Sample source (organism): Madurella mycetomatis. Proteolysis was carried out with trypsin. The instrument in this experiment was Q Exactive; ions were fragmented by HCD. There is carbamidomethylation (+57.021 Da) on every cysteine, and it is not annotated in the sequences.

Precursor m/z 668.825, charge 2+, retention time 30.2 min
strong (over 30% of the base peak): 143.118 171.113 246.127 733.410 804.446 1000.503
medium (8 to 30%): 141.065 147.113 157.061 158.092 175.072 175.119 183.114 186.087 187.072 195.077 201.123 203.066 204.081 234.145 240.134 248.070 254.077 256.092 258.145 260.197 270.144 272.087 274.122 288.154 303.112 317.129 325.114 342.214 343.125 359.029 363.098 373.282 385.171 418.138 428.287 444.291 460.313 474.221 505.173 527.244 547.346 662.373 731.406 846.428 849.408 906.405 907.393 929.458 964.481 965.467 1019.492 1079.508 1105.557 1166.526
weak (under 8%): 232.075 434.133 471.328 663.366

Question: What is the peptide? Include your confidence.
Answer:
- AVSDCAADSSLLK: 99%

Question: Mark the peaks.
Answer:
a2 143.118
y7 733.410
b2 171.113
y8 804.446
y1 147.113
y2 260.197
y11 1166.526
y5 547.346
y6 662.373
SDC internal 363.098
y9 964.481
DCAA internal 418.138
y4 460.313
y3 373.282
CAA internal 303.112
SSL internal 288.154
SSL-18 internal 270.144
b3 258.145
b3-18 240.134
y10 1079.508
SDCA internal 434.133